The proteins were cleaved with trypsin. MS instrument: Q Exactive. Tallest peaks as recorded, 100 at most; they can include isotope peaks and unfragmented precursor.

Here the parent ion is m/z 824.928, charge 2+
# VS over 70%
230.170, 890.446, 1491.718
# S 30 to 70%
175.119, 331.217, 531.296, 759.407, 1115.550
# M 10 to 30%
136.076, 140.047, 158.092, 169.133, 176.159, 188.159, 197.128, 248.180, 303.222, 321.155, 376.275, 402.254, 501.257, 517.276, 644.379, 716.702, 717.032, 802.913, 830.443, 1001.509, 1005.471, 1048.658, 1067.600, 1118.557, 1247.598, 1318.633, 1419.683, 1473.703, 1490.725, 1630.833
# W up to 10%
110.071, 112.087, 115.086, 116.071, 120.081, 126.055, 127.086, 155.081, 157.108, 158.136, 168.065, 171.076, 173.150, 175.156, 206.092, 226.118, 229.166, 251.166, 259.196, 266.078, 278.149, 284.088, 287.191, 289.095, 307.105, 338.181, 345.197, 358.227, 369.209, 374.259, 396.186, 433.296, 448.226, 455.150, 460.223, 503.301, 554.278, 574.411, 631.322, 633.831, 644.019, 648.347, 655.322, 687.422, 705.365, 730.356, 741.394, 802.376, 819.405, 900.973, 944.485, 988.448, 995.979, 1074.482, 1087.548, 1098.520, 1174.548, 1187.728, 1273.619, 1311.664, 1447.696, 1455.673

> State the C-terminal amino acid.
Arginine, R.

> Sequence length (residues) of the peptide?
It contains 13 residues.

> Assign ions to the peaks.
112.087 is imm. R-NH3, 136.076 is imm. Y, 157.108 is y_1-H2O, 158.092 is y_1-NH3, 169.133 is internal-PV-CO, 175.119 is y_1, 197.128 is internal-PV, 230.170 is cleaved tag, 303.222 is a_1, 321.155 is y_2-NH3, 331.217 is b_1, 338.181 is y_2, 374.259 is a_2, 402.254 is b_2, 503.301 is a_3, 517.276 is y_4-NH3, 531.296 is b_3, 631.322 is y_5-NH3, 644.379 is b_4, 648.347 is y_5, 705.365 is y_6, 741.394 is b_5-H2O, 759.407 is b_5, 802.376 is y_7-NH3, 819.405 is y_7, 830.443 is b_6, 890.446 is y_8, 944.485 is b_7, 988.448 is y_9-NH3, 1001.509 is b_8, 1005.471 is y_9, 1087.548 is a_9, 1098.520 is b_9-NH3, 1115.550 is b_9, 1118.557 is y_10, 1247.598 is y_11, 1311.664 is b_11, 1318.633 is y_12

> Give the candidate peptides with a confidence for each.
(tmt)-TAEIDANGNPVYR
Chance of being right: 0.99
Other possibilities: none found

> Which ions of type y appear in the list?
y1, y2, y5, y6, y7, y8, y9, y10, y11 and y12.

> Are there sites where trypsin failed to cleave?
No missed sites.

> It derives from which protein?
Mega-thrombospondin (A0A346ASF3), residues 1281 to 1293.